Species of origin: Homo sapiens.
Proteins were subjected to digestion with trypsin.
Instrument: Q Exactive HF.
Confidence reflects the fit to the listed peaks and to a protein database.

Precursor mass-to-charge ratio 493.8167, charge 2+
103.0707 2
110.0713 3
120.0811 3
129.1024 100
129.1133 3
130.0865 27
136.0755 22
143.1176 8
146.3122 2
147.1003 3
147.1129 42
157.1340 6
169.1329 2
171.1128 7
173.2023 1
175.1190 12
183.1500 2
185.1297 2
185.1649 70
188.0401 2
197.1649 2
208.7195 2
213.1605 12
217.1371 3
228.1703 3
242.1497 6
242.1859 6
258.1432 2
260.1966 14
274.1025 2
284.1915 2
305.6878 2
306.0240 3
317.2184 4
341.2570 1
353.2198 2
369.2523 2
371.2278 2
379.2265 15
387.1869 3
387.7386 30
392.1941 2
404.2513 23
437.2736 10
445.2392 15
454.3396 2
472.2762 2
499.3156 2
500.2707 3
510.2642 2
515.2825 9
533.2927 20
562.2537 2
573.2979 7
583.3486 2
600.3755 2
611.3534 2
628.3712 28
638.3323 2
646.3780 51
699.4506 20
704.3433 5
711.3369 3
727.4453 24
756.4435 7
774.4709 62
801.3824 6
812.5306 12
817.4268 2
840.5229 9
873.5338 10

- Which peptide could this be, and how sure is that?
  LVKLESGLK
Assignment confidence: 99%

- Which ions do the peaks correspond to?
  y1-H2O (129.1024), a2 (185.1649), y7 (774.4709), y6 (646.3780), y1 (147.1129), y7++ (387.7386), y6-H2O (628.3712), y1-NH3 (130.0865), y4 (404.2513), y5 (533.2927), y7-NH3++ (379.2265), y2 (260.1966), b2 (213.1605), y8++ (437.2736), y8 (873.5338), y5-H2O (515.2825), b8 (840.5229), internal GL-CO (143.1176), internal GL (171.1128), y2-H2O (242.1859), y3 (317.2184), internal LESG (387.1869), internal VK (228.1703), y5-H2O++ (258.1432), internal KLE-H2O (353.2198), internal KLE (371.2278), b4 (454.3396), internal ESG (274.1025), b3 (341.2570)

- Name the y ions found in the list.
  y1, y2, y3, y4, y5, y6, y7 and y8.

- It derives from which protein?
  Hydroxyacylglutathione hydrolase, mitochondrial (HAGH, Q16775), residues 114 to 122.

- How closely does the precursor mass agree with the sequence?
  The calculated m/z comes out at 493.8159, for an error of +1.7 ppm.

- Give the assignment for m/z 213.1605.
  The ion b2 gives the peak at m/z 213.1605; it corresponds to the first 2 residues (LV), charge 1+.